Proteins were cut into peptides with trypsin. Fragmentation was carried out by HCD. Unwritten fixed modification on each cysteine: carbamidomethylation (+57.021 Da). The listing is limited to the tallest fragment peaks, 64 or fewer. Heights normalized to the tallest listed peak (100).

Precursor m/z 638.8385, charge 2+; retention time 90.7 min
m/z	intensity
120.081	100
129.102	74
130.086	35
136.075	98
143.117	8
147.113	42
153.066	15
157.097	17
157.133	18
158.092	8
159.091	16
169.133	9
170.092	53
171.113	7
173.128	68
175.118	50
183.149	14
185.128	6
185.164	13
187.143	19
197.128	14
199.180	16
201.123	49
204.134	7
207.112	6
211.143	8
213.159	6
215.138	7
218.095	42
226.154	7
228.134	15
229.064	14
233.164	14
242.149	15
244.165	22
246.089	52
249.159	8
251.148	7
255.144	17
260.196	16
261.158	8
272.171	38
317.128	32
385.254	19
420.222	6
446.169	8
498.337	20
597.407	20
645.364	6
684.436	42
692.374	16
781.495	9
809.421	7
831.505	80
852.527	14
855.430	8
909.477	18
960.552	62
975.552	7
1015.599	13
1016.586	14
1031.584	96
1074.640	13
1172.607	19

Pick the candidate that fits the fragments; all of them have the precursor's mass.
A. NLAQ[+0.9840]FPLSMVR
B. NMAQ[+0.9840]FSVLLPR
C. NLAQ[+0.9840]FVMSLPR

B, which is NMAQ[+0.9840]FSVLLPR.

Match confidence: very strong, 99%
Marked peaks: 120.081 -> Imm-F, 158.092 -> y1-NH3, 175.118 -> y1, 183.149 -> int LP-CO, 185.164 -> int VL-CO, 211.143 -> int LP, 213.159 -> int VL, 218.095 -> a2, 229.064 -> b2-NH3, 246.089 -> b2, 255.144 -> y2-NH3, 272.171 -> y2, 317.128 -> b3, 385.254 -> y3, 446.169 -> b4, 498.337 -> y4, 597.407 -> y5, 684.436 -> y6, 831.505 -> y7, 960.552 -> y8, 1031.584 -> y9